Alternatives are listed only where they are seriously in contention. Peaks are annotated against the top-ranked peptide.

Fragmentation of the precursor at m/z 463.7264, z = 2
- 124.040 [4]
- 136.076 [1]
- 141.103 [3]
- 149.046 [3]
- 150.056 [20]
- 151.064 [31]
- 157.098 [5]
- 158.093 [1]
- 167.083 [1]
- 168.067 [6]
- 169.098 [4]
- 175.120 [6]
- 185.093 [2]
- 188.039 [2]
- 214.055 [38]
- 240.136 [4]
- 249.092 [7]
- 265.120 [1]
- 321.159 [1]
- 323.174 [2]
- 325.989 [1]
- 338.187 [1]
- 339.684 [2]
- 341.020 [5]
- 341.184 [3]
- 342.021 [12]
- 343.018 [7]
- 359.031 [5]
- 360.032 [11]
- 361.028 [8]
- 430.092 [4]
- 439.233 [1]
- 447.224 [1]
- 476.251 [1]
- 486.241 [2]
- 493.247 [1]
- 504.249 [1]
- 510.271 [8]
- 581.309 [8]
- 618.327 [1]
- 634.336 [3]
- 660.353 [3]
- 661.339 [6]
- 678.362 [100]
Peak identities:
175.12: y1 +R
338.19: y2 +Y
439.23: y3 +T
510.27: y4 +A
581.31: y5 +A
678.36: y6 +P
339.68: y6²⁺
249.09: b2 +TM[Oxidation]
158.09: y1-NH3
321.16: y2-NH3
493.25: y4-NH3
660.35: y6-H2O
661.34: y6-NH3
185.09: b2-CH4SO
141.10: int PA-CO
169.10: int PA
240.14: int PAA
265.12: int TY
341.18: int PAAT
504.25: int PAATY
136.08: Imm-Y
ID: TM[Oxidation]PAATYR
Confidence in the match: secure
Alternatives: nothing close
Mods: oxidation on M2
Chemical formula: C39H63N11O13S
Calculated monoisotopic mass: 925.4328 Da
Error: +5.9 ppm
Intensity explained: 49%
Bond coverage: 6 of 7

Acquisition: Organism: Homo sapiens. Protease for the digest: trypsin. The spectra were recorded with HCD fragmentation.